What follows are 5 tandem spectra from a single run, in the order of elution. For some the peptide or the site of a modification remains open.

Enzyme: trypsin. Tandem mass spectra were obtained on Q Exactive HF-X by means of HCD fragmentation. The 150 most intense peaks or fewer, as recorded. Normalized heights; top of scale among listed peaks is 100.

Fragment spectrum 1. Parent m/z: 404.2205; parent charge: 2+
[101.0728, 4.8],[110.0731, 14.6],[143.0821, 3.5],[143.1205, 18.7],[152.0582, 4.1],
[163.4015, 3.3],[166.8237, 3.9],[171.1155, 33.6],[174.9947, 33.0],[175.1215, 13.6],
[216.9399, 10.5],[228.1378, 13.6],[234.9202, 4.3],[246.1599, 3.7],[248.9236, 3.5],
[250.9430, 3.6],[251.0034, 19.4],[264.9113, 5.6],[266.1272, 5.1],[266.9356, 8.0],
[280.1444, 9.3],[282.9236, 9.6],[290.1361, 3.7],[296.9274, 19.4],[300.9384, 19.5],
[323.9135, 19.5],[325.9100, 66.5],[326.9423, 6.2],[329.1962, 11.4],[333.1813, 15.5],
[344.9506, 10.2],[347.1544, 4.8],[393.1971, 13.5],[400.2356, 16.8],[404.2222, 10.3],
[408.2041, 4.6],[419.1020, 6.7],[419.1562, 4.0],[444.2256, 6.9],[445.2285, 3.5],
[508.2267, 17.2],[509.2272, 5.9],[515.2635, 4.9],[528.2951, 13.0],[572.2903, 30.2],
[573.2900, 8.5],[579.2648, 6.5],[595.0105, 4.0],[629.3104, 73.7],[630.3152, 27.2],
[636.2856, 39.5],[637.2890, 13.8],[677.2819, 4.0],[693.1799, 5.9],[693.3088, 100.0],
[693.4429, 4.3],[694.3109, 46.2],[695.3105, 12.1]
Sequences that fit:
- AAHQPQR, probability 25%
- something else, probability 75%
Explained peaks:
imm. Q 101.07
imm. H 110.07
b2 143.08
y1 175.12
b3 280.14
y5^2+ 333.18
y3 400.24
precursor^2+ 404.22
b4 408.20
y4 528.30

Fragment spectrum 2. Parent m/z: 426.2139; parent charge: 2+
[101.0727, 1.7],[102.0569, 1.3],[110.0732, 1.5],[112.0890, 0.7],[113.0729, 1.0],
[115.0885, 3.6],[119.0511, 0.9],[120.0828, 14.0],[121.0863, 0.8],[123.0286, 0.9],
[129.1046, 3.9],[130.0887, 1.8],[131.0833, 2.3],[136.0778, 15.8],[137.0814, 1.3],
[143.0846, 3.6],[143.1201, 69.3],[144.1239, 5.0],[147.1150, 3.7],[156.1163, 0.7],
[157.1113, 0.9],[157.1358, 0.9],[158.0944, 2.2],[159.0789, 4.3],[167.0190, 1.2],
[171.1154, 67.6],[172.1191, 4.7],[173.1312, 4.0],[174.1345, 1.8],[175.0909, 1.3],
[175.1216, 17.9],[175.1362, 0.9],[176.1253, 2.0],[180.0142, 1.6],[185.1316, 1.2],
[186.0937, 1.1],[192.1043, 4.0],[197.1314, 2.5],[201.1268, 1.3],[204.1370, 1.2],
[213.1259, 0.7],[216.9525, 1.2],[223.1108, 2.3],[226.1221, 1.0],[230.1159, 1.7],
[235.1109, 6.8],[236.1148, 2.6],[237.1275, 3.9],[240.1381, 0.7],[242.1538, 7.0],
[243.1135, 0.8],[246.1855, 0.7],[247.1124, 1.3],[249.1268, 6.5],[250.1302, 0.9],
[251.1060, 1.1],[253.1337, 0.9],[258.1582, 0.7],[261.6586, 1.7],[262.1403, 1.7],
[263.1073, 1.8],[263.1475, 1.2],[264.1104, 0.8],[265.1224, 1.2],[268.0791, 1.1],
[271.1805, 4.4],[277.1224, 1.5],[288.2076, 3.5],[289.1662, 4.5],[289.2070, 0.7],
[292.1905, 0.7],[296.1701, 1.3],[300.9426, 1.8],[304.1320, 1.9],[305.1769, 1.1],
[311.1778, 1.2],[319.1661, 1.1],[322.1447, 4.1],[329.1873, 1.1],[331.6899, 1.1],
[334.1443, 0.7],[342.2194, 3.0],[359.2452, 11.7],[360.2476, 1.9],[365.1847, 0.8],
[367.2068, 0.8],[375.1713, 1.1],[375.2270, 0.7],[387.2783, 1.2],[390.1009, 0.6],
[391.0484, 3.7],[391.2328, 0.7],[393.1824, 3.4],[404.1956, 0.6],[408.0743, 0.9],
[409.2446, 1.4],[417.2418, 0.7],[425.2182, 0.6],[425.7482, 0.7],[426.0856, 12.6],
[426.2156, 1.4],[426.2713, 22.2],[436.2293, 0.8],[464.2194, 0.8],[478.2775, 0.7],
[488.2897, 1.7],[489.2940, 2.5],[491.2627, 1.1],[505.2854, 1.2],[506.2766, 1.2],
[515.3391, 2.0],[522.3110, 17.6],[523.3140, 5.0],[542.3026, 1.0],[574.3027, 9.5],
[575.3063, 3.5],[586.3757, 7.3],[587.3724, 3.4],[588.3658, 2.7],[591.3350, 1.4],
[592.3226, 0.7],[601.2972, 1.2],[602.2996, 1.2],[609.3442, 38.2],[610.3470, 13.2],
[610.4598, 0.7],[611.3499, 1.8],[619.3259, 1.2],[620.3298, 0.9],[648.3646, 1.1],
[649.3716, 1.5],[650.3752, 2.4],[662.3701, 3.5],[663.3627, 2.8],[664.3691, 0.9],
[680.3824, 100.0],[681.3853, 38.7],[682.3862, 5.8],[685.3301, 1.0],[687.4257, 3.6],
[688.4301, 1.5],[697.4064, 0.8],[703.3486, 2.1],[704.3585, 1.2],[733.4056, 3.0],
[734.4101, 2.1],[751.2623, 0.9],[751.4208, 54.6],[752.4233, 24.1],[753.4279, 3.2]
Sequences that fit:
- FEGDLNR isolated at M+1, probability 25%
- something else, probability 75%
Explained peaks:
imm. E 102.06
imm. R-NH3 112.09
imm. F 120.08
imm. F 13C 121.09
y1-H2O 157.11
y1-NH3 158.09
y1 175.12
y1 13C 176.13
a2 249.13
a2 13C 250.13
b2 277.12
y2 289.17
b3 334.14
y5 574.30
y5 13C 575.31
y6-H2O 685.33
y6 703.35
y6 13C 704.36

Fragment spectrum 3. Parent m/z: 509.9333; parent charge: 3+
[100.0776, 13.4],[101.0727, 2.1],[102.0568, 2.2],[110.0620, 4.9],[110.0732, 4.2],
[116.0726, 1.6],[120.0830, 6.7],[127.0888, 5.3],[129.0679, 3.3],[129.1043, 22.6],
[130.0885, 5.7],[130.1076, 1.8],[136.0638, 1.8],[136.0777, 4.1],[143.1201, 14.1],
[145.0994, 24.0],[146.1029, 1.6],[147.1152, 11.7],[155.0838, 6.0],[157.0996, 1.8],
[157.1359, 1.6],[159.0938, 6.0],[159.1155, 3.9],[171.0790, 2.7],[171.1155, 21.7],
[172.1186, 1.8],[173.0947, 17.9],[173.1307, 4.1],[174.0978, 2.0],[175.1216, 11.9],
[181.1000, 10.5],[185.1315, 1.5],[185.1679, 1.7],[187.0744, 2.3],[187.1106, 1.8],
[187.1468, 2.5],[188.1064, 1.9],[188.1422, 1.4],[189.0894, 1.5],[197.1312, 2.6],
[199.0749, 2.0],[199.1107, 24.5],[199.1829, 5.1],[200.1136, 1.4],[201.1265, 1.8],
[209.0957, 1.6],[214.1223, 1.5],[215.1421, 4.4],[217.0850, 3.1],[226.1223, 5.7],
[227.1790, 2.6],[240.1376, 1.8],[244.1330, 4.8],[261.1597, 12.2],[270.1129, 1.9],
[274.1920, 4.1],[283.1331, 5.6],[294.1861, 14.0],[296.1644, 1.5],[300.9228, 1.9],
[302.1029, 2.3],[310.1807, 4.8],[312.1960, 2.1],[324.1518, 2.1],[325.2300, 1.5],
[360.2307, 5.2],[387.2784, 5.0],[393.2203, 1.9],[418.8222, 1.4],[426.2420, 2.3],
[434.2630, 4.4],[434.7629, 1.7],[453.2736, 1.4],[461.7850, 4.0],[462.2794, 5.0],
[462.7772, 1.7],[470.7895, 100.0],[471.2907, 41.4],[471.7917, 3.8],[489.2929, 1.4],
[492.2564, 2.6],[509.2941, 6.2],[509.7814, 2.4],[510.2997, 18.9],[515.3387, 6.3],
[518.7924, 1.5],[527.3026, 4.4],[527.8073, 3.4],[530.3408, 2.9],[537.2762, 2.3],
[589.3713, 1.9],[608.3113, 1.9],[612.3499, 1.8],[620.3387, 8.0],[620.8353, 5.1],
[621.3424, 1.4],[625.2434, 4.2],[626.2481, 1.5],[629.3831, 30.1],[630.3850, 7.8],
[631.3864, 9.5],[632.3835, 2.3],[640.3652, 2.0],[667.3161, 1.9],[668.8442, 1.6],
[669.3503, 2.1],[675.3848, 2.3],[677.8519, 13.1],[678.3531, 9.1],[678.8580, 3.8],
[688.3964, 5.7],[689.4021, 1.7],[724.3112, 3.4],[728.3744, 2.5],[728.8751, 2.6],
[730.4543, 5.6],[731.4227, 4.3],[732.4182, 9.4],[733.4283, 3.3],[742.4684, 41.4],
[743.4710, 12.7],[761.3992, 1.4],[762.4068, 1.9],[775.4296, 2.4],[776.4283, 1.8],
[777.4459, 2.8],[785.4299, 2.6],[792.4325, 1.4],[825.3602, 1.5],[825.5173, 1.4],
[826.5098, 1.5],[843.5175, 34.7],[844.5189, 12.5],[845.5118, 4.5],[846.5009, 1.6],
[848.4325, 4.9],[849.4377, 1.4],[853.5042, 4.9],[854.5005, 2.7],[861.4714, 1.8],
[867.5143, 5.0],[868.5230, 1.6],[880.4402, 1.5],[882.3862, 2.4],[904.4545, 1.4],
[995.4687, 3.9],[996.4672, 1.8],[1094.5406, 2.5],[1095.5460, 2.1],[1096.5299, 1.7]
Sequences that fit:
- ATDGEWHVTGIVNK isolated at M+1, probability 99%
Theoretical neutral mass: 1525.7525 Da; Order not shown by the fragments: G4-E5, G10-I11
Explained peaks:
imm. E 102.06
imm. H 110.07
y1-H2O 129.10
y1-NH3 130.09
y1-H2O 13C 130.11
a2 145.10
a2 13C 146.10
y1 147.12
b2-H2O 155.08
imm. W 159.09
b2 173.09
b2 13C 174.10
y2-NH3 244.13
y2 261.16
b3-H2O 270.11
int DGE 302.10
y3 360.23
y8^2+ 434.26
y8^2+ 13C 434.76
y9-NH3^2+ 518.79
y9^2+ 527.30
y9^2+ 13C 527.81
y5 530.34
y11^2+ 620.34
y11^2+ 13C 620.84
y11^2+ 13C2 621.34
y6 631.39
y12-H2O^2+ 668.84
y12-H2O^2+ 13C 669.35
y12^2+ 677.85
y12^2+ 13C 678.35
y12^2+ 13C2 678.86
y13^2+ 728.37
y13^2+ 13C 728.88
y7 730.45
y8 867.51
y8 13C 868.52

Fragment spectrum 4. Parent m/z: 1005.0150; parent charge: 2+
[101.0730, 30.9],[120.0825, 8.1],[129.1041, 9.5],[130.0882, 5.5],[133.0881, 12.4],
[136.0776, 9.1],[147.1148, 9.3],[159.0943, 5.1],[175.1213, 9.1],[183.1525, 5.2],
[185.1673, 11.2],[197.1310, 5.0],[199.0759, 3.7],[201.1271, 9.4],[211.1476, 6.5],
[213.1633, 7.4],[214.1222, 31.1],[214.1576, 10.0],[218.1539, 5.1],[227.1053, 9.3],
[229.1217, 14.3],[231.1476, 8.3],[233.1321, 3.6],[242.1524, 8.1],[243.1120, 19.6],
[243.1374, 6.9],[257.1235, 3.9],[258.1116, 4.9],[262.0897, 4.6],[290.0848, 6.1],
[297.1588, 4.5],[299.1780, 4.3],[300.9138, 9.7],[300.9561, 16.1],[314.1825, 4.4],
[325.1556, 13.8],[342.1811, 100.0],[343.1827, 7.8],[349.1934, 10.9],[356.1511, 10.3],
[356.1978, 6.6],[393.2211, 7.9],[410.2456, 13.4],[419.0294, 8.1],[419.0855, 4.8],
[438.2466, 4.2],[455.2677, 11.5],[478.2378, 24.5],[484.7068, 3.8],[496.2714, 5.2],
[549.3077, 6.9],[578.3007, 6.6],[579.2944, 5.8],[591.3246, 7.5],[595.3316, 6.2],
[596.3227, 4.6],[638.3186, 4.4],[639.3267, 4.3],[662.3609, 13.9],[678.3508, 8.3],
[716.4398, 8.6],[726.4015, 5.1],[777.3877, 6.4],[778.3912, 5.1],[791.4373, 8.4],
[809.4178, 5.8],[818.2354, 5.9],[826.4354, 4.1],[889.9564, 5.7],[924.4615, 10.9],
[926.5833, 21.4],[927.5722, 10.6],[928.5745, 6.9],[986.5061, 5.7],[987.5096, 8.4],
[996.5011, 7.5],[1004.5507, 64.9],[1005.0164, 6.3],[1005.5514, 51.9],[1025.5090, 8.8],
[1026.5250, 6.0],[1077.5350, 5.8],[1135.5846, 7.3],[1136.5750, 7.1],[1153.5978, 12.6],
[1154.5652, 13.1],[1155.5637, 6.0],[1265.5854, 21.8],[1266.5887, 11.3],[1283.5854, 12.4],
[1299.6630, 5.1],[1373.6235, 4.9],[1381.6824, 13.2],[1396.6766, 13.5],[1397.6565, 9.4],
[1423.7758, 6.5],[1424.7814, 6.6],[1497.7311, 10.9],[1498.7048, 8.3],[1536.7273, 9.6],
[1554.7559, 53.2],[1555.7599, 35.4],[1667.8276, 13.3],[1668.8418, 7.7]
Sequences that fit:
- VNQIGTLT(fo)ETFDAIEMAK, probability 90%
Theoretical neutral mass: 2007.9823 Da; Precursor error: +16.5 ppm; Order not shown by the fragments: V1-N2
Explained peaks:
imm. Q 101.07
imm. F 120.08
y1-H2O 129.10
y1-NH3 130.09
y1 147.11
y2-NH3 201.13
b2 214.12
int QI-CO 214.16
y2 218.15
int QI 242.15
int NQ 243.11
int LT(fo) 243.14
a3 314.18
b3-NH3 325.16
b3 342.18
b3 13C 343.18
y3 349.19
int NQI 356.20
b4-NH3 438.25
b4 455.27
y4 478.24
y5 591.32
b6-H2O 595.33
y6 662.36
y7 777.39
y7 13C 778.39
y8 924.46
precursor-NH3^2+ 996.50
precursor^2+ 1005.02
y9 1025.51
y10 1154.57
y10 13C 1155.56
y11-H2O 1265.59
y11-H2O 13C 1266.59
y11 1283.59
y12 1396.68
y13 1497.73
y14-H2O 1536.73
y14 1554.76
y14 13C 1555.76
y15 1667.83
y15 13C 1668.84

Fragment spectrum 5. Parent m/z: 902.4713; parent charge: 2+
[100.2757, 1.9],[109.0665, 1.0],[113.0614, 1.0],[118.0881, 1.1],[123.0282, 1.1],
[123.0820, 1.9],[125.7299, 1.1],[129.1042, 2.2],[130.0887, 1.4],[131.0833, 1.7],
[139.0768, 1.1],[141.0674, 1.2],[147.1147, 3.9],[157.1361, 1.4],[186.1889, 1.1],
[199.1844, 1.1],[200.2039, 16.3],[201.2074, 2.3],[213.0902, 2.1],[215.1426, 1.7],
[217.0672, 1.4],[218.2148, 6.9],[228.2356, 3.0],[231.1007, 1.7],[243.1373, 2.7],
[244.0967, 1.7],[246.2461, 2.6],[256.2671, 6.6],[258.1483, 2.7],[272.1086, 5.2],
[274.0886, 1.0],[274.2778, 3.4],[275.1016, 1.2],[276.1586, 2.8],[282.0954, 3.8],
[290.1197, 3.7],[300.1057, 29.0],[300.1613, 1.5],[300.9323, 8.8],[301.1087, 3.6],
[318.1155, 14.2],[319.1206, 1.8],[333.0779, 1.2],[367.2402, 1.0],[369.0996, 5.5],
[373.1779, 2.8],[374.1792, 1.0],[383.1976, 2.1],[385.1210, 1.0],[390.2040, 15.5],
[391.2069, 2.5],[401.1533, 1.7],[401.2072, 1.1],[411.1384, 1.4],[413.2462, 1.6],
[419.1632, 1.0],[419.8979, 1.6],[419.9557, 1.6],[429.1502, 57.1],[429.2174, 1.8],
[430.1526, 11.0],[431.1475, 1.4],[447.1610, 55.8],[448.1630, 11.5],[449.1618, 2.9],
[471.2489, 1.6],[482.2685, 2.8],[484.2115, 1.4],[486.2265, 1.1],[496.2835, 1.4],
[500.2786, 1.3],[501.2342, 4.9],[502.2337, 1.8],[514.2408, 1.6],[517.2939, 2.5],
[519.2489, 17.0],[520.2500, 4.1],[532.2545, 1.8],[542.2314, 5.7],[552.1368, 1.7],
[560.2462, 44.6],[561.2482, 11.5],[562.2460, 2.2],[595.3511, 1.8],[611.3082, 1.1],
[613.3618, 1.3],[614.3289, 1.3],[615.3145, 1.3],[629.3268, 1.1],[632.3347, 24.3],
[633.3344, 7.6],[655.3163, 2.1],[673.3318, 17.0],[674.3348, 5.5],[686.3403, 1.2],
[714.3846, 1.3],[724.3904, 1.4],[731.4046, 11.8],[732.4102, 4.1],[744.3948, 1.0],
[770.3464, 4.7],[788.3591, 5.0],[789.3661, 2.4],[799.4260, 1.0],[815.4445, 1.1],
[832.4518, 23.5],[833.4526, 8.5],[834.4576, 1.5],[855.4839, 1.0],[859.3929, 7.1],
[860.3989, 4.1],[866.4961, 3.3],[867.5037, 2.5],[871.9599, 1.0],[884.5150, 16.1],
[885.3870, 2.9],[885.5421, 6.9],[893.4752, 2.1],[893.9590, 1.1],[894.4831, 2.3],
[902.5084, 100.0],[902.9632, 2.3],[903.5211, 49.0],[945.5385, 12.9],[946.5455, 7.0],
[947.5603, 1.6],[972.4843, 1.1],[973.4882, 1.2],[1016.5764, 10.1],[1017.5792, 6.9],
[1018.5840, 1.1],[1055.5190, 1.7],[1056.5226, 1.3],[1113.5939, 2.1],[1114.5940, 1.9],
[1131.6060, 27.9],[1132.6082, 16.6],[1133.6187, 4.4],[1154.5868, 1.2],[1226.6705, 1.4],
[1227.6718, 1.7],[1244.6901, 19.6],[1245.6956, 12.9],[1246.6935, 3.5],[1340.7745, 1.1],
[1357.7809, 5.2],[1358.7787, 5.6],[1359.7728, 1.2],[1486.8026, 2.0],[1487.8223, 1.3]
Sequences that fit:
- (fo)-MGTELLDALTVLENEK, probability 85%
- something else, probability 15%
Theoretical neutral mass: 1802.8972 Da; Precursor error: +17.1 ppm; Protein: Transcription termination/antitermination protein NusA (nusA, A0A1D2LU93); Protein's organism: Brochothrix thermosphacta; Order not shown by the fragments: M1-G2
Explained peaks:
y1-H2O 129.10
y1-NH3 130.09
y1 147.11
int TE-H2O 213.09
int LT 215.14
b2 217.07
int TE 231.10
int EL 243.14
int EN 244.10
y2-H2O 258.15
y2 276.16
a3 290.12
b3-H2O 300.11
int LDA 300.16
b3-H2O 13C 301.11
b3 318.12
b3 13C 319.12
y3-NH3 373.18
y3-NH3 13C 374.18
y3 390.20
y3 13C 391.21
int GTEL 401.21
int LLDA 413.25
a4 419.16
b4-H2O 429.15
b4-H2O 13C 430.15
b4 447.16
b4 13C 448.16
b4 13C2 449.16
int ELLD 471.25
int LENE 486.23
y9-NH3^2+ 500.28
y4-H2O 501.23
y4-H2O 13C 502.23
y4 519.25
y4 13C 520.25
a5 532.25
b5-H2O 542.23
b5 560.25
b5 13C 561.25
y5-H2O 614.33
y5 632.33
y5 13C 633.33
b6-H2O 655.32
b6 673.33
b6 13C 674.33
y6 731.40
y6 13C 732.41
b7-H2O 770.35
b7 788.36
b7 13C 789.37
y7 832.45
y7 13C 833.45
y7 13C2 834.46
b8 859.39
b8 13C 860.40
precursor-NH3^2+ 893.96
y8 945.54
y8 13C 946.55
b9 972.48
b9 13C 973.49
y9 1016.58
y9 13C 1017.58
y9 13C2 1018.58
b10-H2O 1055.52
b10-H2O 13C 1056.52
y10-H2O 1113.59
y10-H2O 13C 1114.59
y10 1131.61
y10 13C 1132.61
y10 13C2 1133.62
b11-H2O 1154.59
y11-H2O 1226.67
y11-NH3 1227.67
y11 1244.69
y11 13C 1245.70
y11 13C2 1246.69
y12 1357.78
y12 13C 1358.78
y12 13C2 1359.77